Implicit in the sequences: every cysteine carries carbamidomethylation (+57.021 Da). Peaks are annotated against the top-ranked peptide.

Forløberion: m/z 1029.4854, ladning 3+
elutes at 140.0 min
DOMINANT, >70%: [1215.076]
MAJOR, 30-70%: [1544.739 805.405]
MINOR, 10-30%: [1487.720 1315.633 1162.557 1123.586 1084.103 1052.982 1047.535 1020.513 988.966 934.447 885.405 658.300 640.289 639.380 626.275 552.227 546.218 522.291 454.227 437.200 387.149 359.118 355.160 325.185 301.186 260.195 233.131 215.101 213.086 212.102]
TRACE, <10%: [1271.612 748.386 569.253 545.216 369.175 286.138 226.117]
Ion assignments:
- internal PN, 212.102
- internal DV, 215.101
- y2, 260.195
- internal VDA, 286.138
- internal LPN, 325.185
- b4, 387.149
- internal PNIE, 454.227
- y4, 522.291
- b6, 545.216
- internal PNIEGD, 626.275
- b7-H2O, 640.289
- b7, 658.300
- y6, 748.386
- y7, 805.405
- y8, 934.447
- y9, 1047.535
- y19^2, 1052.982
- y10, 1162.557
- y22^2, 1215.076
- y23^2, 1271.612
- y13, 1487.720
- y14, 1544.739
Interpretation: GDVDASLPNIEGDMKGPEVDIEGPEFDIK [very likely, 90%]
Modifications: none
Formula: C133H208N32O50S
Calculated mass: 3085.4438 Da
Precursor error: -3.0 ppm
Intensity explained: 65%
Bonds covered: 13 of 28
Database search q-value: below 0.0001
Protein's organism: Sparus aurata
Residues the ladder does not order: G1-D4, A5-S6, P8-I10, E11-K15, P17-V19, P24-E25, F26-D27, I28-K29

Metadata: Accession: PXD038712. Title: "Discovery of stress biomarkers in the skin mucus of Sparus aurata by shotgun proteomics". The sample derives from Sparus aurata. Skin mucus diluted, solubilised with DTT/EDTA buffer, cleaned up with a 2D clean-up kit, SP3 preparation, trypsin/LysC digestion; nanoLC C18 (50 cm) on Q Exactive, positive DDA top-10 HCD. Experimental condition: material: skin mucus; treatment: hypoxia. The digestion used trypsin. Analysis was carried out on Q Exactive.